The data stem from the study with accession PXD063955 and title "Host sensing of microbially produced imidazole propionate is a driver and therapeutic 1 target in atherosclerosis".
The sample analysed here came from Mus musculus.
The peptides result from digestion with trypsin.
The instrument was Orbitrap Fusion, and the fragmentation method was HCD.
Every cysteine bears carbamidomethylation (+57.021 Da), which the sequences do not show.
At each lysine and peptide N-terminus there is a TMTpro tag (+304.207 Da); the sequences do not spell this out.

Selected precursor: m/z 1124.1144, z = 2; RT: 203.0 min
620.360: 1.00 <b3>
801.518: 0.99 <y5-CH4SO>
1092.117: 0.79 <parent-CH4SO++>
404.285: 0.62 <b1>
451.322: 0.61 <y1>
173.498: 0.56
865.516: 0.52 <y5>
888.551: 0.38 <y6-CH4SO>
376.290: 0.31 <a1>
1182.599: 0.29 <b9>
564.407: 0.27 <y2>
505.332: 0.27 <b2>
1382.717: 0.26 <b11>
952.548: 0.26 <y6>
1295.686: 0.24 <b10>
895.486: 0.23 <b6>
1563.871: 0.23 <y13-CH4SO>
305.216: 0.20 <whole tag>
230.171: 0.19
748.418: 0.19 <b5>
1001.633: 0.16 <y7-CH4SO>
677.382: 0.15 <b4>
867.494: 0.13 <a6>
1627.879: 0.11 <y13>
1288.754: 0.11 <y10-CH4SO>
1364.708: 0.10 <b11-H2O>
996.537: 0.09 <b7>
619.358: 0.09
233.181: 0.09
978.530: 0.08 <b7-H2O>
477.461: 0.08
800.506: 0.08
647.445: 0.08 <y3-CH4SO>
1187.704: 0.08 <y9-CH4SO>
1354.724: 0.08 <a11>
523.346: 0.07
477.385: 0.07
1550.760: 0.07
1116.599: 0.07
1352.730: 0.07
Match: VTN[+0.9840]GAFTGEISPGM[+15.9949]IK
Confidence: toss-up, 55%
Other possibilities: VTN[+0.9840]GAFTGEISP[+15.9949]GMIK, toss-up, 45%
The fragments leave the site open.
Taxon: Mus musculus
Measured neutral mass: 2246.214 Da